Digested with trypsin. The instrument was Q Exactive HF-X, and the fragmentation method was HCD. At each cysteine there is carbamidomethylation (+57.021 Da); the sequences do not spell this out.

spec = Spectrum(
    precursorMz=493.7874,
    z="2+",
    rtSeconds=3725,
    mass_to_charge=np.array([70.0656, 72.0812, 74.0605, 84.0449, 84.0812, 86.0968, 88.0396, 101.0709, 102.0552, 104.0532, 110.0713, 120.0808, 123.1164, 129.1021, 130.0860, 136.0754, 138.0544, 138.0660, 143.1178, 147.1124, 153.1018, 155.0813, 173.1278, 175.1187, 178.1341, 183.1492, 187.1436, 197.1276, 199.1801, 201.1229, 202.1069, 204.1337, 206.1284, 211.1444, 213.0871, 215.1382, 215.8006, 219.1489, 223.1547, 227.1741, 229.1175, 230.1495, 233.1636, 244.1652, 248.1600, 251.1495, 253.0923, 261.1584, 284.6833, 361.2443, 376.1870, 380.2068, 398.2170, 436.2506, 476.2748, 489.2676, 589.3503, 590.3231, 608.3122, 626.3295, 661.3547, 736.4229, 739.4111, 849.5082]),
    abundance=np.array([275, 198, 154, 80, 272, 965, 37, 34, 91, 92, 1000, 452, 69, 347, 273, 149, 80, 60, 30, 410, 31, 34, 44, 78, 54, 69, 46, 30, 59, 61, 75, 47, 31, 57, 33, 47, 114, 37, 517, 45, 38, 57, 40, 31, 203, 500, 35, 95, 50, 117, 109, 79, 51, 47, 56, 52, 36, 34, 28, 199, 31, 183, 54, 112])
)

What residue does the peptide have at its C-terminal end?
Lysine, written K.

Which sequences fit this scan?
HLFLDLTK 0.99

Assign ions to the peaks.
y1 147.1124; y2 248.1600; y3 361.2443; y4 476.2748; y5 589.3503; y6 736.4229; y7 849.5082; b2 251.1495; b3 398.2170; b5 626.3295; b6 739.4111; y1-H2O 129.1021; y1-NH3 130.0860; y2-H2O 230.1495; b3-H2O 380.2068; b5-H2O 608.3122; a2 223.1547; int(LT-CO) 187.1436; int(LT-H2O) 197.1276; int(LD-CO) 201.1229; int(LT) 215.1382; int(LD) 229.1175; int(LF-CO) 233.1636; int(LF) 261.1584; int(FLD) 376.1870; int(LFLD) 489.2676; imm T 74.0605; imm K-NH3 84.0812; imm L/I 86.0968; imm D 88.0396; imm H 110.0713; imm F 120.0808

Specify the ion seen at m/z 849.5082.
Assignment for m/z 849.5082: y7, i.e. the last 7 residues (LFLDLTK), charge 1+.

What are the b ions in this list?
b2, b3, b5 and b6.

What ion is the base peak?
The identity of the m/z 110.0713 peak is imm H: the immonium ion of histidine.